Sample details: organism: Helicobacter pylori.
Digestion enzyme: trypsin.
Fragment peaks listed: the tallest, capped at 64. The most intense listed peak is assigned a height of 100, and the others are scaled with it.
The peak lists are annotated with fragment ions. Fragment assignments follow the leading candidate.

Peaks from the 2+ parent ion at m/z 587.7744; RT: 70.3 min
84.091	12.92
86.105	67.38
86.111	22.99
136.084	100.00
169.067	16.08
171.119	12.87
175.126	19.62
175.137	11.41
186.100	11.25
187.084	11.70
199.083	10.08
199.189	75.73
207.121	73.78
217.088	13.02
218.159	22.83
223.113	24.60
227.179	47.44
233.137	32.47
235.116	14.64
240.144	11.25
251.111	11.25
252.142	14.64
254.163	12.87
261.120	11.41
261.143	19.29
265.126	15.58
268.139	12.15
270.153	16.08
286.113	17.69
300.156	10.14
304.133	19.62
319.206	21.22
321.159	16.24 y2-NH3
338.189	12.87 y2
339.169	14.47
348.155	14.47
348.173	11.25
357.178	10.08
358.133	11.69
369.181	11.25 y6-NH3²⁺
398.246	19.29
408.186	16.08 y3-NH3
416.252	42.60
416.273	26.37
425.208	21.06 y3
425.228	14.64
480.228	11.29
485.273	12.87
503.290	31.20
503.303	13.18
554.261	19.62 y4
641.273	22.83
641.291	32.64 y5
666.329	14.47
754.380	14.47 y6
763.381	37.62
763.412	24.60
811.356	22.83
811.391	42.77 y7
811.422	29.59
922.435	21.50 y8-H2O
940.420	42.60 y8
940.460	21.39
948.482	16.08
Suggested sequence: AYEGLSESYR, probability 99%
PTMs: none; Precursor error: +3.4 ppm; Share of listed intensity explained: 17%; Residues whose order the peaks leave open: A1-Y2, Y9-R10